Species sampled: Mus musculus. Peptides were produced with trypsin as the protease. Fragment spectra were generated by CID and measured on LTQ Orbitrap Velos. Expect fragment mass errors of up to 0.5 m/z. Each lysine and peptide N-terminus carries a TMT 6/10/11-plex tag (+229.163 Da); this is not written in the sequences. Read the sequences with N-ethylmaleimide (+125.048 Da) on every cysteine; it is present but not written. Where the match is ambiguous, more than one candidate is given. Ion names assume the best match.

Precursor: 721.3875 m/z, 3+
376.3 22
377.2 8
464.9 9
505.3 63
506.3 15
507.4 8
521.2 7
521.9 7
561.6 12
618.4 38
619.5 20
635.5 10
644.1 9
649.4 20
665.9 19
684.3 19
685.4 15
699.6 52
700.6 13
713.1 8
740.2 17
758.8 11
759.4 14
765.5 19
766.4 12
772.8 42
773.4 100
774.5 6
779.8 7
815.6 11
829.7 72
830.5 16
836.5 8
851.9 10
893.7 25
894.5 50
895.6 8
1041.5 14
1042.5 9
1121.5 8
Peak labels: 376.3 -> y1 +K, 505.3 -> y2 +E, 618.4 -> y3 +I, 765.5 -> y4 +F, 1121.5 -> y6 +CQ, 561.6 -> y6²⁺, 740.2 -> y9²⁺ +PFI, 684.3 -> b3 +HMW, 464.9 -> b5²⁺ +PF, 1041.5 -> b6 +I, 521.2 -> b6²⁺, 635.5 -> b7²⁺ +C, 699.6 -> b8²⁺ +Q, 772.8 -> b9²⁺ +F, 829.7 -> b10²⁺ +I, 377.2 -> y1 M+1, 506.3 -> y2 M+1, 619.5 -> y3 M+1, 766.4 -> y4 M+1, 1042.5 -> b6 M+1
Ranking:
* HMWPFICQFIEK: 99%
PTMs: only the fixed ones
Chemical formula: C98[13C]8H154N20[15N]2O22S2
Precursor error: +6.8 ppm
Intensity explained: 56%
Cleavages seen: 8 of 11
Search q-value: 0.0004
From protein: Extended synaptotagmin-2 (Esyt2, Q3TZZ7)
Position in protein: 128-139